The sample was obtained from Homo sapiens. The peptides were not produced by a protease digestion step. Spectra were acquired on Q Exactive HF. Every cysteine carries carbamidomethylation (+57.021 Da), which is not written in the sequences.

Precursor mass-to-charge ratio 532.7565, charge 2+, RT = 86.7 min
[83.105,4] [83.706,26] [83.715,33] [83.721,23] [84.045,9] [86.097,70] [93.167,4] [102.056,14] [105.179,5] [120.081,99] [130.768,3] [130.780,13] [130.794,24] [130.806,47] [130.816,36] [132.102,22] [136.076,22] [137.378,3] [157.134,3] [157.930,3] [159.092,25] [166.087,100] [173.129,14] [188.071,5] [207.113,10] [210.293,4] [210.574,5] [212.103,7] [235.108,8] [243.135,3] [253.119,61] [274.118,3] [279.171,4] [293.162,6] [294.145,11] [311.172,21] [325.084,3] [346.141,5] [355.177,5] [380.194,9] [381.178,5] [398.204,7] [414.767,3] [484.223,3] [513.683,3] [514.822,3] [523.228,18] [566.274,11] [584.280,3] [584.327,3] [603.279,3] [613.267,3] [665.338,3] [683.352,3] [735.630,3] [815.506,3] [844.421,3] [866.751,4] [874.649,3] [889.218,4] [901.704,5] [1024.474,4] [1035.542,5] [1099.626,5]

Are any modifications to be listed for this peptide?
No, none.

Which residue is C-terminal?
It is phenylalanine (F).

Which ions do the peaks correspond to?
y1 166.09, y2 253.12, b2 212.10, b3 311.17, b4 398.20, b5 584.28, b6 683.35, y2-H2O 235.11, b3-H2O 293.16, b3-NH3 294.15, b4-H2O 380.19, b4-NH3 381.18, b5-H2O 566.27, b6-H2O 665.34, internal SW 274.12, immonium E-H2O 84.05, immonium E 102.06, immonium F 120.08, immonium W 159.09

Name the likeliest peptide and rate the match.
NPVSWVESF
Match confidence: 99%

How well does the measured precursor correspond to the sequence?
From the calculated m/z, 532.7560, an error of +0.9 ppm follows.

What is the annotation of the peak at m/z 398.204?
m/z 398.204 is b4: the first 4 residues (NPVS), charge 1+.